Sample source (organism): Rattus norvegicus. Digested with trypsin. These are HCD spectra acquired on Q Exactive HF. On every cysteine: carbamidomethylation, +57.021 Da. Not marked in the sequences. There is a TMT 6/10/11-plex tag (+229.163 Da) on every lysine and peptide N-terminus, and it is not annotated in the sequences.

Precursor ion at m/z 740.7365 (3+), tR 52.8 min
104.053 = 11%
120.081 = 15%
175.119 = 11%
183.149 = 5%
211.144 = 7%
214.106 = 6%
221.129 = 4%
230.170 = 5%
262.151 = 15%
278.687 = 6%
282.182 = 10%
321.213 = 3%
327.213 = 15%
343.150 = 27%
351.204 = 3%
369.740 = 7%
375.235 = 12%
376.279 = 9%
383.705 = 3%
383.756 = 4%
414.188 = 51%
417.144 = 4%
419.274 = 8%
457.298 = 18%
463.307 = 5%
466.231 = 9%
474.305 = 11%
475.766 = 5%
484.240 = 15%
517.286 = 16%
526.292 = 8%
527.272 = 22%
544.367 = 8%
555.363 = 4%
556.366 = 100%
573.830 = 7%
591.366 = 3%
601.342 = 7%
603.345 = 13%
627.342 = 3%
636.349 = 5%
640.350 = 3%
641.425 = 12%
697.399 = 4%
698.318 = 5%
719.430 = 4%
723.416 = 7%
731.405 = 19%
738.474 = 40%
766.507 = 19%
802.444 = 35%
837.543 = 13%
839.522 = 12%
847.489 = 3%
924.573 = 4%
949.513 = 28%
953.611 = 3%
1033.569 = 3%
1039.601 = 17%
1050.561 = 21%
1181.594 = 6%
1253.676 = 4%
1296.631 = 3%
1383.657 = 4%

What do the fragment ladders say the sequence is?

The precursor sits at m/z 740.7365 with charge 3+, so the neutral mass is 2219.188 Da.

Here is the y series, read from the C-terminus and starting from water plus a proton (19.018):
y1 175.119: +156.101 = R
y2 262.151: +87.032 = S
y3 375.235: +113.084 = L/I
y4 474.305: +99.070 = V
y5 603.345: +129.040 = E
y6 731.405: +128.060 = Q
y7 802.444: +71.039 = A
y8 949.513: +147.069 = F
y9 1050.561: +101.048 = T
y10 1181.594: +131.033 = M
y11 1296.631: +115.037 = D
y12 1383.657: +87.026 = S
Subtracting the last y ion from MH+: 836.54 = a stretch that the mass alone does not identify

Series: b; read from: N-terminus; start: a proton (1.007):
b2 457.298: +456.291 = possibly A + R, or L/I + N, or Q + V, after taking off the terminal +229.16 (order not shown)
b3 556.366: +99.068 = V
b5 766.507: +210.141 = possibly L/I + P (order not shown)
b6 837.543: +71.036 = A
b7 924.573: +87.030 = S
b8 1039.601: +115.028 = D

These steps get as far as (456.291 Da)V(210.141 Da)ASDMTFAQEVLSR, leaving the gaps open. I and L are not distinguished.

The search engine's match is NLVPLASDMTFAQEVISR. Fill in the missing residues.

[TMT6plex]-NL accounts for the 456.291 gap (calc. 456.290).
PL accounts for the 210.141 gap (calc. 210.137).
Its calculated mass is 2219.182 Da, and the precursor gives 2219.188.

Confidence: 99%
Marked peaks: immonium M = 104.05, immonium F = 120.08, y1 = 175.12, internal PL-CO = 183.15, internal PL = 211.14, intact tag = 230.17, y2 = 262.15, internal PLA = 282.18, y3 = 375.24, b2 = 457.30, y4 = 474.31, internal PLASD = 484.24, b3 = 556.37, y5 = 603.35, y6 = 731.41, b5 = 766.51, y7 = 802.44, b6 = 837.54, b7 = 924.57, y8 = 949.51, b8 = 1039.60, y9 = 1050.56, y10 = 1181.59, b10-H2O = 1253.68, y11 = 1296.63, y12 = 1383.66